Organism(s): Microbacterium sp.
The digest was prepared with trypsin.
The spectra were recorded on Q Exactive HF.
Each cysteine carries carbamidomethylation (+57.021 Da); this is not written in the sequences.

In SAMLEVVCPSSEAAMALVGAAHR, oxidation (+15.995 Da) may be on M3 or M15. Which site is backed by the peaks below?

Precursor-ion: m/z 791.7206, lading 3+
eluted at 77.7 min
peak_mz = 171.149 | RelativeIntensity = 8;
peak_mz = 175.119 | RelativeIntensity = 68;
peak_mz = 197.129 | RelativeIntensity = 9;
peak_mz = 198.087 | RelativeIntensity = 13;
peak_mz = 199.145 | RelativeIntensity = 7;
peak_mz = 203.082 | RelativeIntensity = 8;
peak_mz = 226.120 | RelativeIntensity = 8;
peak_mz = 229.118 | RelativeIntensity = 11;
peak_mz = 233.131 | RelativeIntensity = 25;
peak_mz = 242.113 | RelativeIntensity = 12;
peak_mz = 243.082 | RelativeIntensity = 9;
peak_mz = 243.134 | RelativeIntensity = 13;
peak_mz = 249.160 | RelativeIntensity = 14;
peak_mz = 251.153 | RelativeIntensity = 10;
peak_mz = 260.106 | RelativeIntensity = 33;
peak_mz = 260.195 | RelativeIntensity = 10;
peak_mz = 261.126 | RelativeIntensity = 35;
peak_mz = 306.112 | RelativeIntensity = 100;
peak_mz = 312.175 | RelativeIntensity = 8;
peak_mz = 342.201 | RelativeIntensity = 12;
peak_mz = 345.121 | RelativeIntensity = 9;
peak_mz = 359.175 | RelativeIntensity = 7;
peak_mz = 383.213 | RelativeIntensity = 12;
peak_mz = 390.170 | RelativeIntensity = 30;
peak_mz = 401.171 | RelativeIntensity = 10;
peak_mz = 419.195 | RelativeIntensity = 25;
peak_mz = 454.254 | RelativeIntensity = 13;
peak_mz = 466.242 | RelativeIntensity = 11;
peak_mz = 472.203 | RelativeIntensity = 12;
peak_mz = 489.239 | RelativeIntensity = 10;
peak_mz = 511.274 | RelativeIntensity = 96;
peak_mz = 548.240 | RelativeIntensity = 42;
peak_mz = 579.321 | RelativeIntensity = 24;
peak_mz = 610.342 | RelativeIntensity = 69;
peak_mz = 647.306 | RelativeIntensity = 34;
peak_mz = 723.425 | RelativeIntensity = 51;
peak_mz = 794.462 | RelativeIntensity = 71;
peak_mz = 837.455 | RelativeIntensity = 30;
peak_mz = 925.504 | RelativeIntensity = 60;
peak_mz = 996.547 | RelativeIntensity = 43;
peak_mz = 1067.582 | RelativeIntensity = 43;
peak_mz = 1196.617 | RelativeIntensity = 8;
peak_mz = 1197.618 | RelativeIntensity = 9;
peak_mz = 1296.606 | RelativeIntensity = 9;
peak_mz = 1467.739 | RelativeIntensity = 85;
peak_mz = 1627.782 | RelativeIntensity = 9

There is a fit between b3 at 306.112, y9 at 925.504 and y15 at 1467.739 and M3, and none between b3 at 306.112, y9 at 925.504 and y15 at 1467.739 and M15. Site: M3. Peptide: SAM[Oxidation]LEVVCPSSEAAMALVGAAHR.

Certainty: 99%
Annotation:
  171.15 internal VV-CO
  175.12 y1
  199.15 internal VV
  229.12 internal EV
  233.13 internal M[Oxidation]L-CO
  242.11 b3-CH4SO
  243.13 internal LE
  260.11 internal VC
  261.13 internal M[Oxidation]L
  306.11 b3
  312.18 y2
  342.20 internal LEV
  345.12 internal CPS
  359.18 internal VVC
  383.21 y3
  390.17 internal M[Oxidation]LE
  419.20 b4
  454.25 y4
  472.20 internal PSSEA
  489.24 internal M[Oxidation]LEV
  511.27 y5
  548.24 b5
  610.34 y6
  647.31 b6
  723.43 y7
  794.46 y8
  925.50 y9
  996.55 y10
  1067.58 y11
  1196.62 y12
  1197.62 y12 13C
  1467.74 y15
  1627.78 y16